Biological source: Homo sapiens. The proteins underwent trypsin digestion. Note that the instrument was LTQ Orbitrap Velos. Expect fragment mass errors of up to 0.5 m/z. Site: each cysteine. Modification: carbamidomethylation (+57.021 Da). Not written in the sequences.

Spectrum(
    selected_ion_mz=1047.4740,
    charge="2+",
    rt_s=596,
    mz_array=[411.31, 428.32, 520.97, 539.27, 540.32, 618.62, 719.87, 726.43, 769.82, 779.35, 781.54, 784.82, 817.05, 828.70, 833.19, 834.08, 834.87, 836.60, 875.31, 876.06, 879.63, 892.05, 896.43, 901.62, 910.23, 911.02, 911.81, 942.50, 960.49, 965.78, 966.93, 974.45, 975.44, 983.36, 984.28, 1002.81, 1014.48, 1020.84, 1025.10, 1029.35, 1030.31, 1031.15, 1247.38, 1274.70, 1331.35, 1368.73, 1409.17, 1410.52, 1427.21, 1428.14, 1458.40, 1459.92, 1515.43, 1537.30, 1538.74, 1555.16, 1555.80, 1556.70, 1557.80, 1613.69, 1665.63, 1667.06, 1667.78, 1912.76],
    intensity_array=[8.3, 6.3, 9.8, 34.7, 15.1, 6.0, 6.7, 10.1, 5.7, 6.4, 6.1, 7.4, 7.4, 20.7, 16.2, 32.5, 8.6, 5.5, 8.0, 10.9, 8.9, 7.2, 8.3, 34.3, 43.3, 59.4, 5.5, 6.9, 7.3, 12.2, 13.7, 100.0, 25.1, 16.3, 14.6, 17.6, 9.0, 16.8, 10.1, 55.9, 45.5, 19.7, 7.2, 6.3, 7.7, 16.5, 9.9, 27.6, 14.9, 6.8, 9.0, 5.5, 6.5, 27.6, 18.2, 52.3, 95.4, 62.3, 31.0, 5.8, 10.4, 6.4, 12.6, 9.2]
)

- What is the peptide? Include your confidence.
  #1 SSVHQPGSHYCQGCAYKK	near certain

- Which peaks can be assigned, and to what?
  411.31 → b4+
539.27 → b5+
540.32 → b5+ isotope
618.62 → b6-H2O+
726.43 → y6+
836.60 → y7-H2O+
911.02 → y15++
960.49 → y16++
974.45 → b17++
1014.48 → y8+
1368.73 → b12+
1538.74 → y13-NH3+
1555.80 → y13+
1556.70 → y13+ isotope

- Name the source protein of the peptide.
  Cysteine-rich PDZ-binding protein (CRIPT, Q9P021), residues 63 to 80.

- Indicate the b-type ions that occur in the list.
  b4, b5, b12 and b17.